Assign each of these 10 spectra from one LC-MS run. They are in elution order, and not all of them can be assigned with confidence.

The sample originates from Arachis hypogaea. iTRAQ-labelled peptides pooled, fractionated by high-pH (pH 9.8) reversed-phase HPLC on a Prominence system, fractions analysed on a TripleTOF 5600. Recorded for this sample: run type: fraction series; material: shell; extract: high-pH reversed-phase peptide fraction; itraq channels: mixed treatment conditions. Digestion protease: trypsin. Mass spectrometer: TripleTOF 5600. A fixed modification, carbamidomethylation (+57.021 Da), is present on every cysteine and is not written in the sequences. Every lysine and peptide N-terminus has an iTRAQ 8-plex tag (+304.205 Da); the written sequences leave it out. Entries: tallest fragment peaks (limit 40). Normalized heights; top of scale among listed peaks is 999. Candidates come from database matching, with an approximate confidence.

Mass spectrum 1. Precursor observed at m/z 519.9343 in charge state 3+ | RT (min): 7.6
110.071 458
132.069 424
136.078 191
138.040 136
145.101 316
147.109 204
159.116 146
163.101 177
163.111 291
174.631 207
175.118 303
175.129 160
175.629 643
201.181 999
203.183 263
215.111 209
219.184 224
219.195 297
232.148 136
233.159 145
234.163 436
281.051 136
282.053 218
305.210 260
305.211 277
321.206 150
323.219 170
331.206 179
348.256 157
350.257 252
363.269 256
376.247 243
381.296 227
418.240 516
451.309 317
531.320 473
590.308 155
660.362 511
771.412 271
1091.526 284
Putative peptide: AHEAEERANAR
Confidence in the match: very weak
Ion assignments:
110.071: immonium H
175.118: y(1)
305.211: tag ion
376.247: b(1)
348.256: a(1)

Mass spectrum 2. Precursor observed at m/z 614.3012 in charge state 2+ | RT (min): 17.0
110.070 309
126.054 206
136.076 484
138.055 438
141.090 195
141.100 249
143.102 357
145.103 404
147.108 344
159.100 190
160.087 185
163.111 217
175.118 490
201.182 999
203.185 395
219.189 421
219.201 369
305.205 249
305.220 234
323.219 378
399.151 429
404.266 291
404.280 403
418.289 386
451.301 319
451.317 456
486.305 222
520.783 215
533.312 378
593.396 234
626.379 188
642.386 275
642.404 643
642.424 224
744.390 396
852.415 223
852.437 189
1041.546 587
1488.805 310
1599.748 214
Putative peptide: unidentified

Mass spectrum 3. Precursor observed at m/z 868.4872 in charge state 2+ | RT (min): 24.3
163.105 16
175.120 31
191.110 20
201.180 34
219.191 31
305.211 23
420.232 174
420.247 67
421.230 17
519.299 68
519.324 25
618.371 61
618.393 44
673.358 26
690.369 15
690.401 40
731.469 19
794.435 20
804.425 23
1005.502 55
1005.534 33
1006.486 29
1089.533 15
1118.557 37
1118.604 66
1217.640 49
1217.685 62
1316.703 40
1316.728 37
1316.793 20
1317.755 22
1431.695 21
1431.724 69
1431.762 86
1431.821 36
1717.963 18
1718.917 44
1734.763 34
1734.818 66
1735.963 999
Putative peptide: DVVISNNPFISAR
Confidence in the match: moderate
Not ruled out: DVVISNNPSIFAR - very weak
More than one sequence is compatible with the scan.
Ion assignments under the best match:
1735.963: parent
420.232: b(1)
519.299: b(2)
1118.604: y(10)
1217.685: y(11)
618.371: b(3)
1005.502: y(9)
690.401: y(6)
1316.728: y(12)
175.120: y(1)
673.358: y(6)-NH3
804.425: y(7)
305.211: tag ion
731.469: b(4)

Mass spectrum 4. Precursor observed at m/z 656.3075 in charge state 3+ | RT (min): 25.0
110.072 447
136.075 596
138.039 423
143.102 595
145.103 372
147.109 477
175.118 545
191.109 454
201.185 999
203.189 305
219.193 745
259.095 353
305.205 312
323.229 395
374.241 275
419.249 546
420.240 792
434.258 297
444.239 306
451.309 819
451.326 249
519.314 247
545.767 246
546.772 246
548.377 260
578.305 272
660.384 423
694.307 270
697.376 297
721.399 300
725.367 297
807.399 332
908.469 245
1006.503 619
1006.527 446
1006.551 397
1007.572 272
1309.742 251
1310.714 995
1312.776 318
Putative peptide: unidentified

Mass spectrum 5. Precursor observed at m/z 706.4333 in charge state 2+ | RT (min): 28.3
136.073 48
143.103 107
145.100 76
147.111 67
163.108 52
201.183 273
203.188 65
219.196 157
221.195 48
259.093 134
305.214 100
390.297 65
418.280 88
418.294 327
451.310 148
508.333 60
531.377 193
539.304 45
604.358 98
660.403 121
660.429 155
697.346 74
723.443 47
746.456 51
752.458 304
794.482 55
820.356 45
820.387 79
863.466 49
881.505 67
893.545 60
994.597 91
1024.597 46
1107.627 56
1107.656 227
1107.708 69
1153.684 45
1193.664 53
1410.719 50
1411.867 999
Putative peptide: LLEPFGK
Confidence in the match: moderate
Ion assignments:
1411.867: parent
418.294: b(1)
752.458: y(4)
531.377: b(2)
660.429: b(3)
451.310: y(1)
994.597: y(6)
881.505: y(5)
390.297: a(1)
508.333: y(2)

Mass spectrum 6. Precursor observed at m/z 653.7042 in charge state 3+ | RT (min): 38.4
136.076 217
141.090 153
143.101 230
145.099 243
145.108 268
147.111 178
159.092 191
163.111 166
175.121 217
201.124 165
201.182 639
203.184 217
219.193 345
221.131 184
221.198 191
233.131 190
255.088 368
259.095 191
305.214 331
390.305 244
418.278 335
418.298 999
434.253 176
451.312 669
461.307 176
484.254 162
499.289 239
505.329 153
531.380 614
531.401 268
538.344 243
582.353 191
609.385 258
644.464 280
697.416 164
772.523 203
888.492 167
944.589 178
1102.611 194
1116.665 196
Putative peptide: LSVLRENFGTSK
Confidence in the match: moderate
Ion assignments:
418.298: b(1)
451.312: y(1)
305.214: tag ion
390.305: a(1)
538.344: y(2)
1116.665: b(7)
505.329: b(2)

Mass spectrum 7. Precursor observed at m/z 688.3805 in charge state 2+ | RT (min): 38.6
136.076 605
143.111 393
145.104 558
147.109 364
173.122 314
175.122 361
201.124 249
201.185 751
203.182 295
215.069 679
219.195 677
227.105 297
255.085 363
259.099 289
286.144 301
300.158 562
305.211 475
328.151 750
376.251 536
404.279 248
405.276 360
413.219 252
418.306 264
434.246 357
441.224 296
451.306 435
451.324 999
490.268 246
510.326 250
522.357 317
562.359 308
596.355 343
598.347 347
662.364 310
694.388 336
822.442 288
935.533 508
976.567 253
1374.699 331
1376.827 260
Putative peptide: unassigned

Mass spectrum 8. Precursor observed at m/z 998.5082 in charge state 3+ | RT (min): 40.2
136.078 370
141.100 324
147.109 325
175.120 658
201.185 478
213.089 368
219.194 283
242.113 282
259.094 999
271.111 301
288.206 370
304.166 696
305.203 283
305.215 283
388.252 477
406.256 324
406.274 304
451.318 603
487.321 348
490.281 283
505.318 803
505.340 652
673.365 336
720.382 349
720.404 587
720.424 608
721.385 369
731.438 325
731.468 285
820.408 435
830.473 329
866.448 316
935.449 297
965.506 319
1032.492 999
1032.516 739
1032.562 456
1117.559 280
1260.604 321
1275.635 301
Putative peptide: TVPLDGDDSATEEVLDPDFGEAAIGR
Confidence in the match: strong
Modifications: only the fixed ones | Theoretical neutral mass: 2992.4456 Da | Precursor mass error: +19.1 ppm | Explained intensity: 21% | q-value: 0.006
Ion assignments:
1032.516: y(10)
175.120: y(1)
487.321: b(2)-H2O
673.365: y(7)
406.256: b(1)
1260.604: y(12)
1275.635: b(10)
935.449: y(9)
1117.559: b(8)

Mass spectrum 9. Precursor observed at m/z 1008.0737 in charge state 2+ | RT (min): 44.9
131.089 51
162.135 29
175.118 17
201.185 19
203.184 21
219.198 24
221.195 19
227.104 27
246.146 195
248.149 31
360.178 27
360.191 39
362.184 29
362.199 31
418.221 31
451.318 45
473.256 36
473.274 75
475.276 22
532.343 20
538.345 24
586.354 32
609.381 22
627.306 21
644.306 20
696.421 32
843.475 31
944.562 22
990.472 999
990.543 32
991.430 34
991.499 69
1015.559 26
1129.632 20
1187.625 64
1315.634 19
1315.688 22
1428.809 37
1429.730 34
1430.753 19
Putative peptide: unassigned

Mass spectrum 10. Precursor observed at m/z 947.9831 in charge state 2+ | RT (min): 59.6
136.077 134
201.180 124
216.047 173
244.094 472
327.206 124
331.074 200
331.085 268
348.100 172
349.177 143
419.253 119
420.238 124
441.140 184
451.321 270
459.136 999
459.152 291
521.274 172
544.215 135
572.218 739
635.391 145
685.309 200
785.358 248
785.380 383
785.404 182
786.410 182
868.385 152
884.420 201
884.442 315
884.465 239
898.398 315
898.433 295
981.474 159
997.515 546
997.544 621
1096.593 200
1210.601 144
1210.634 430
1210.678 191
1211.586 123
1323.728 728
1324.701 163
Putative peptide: unidentified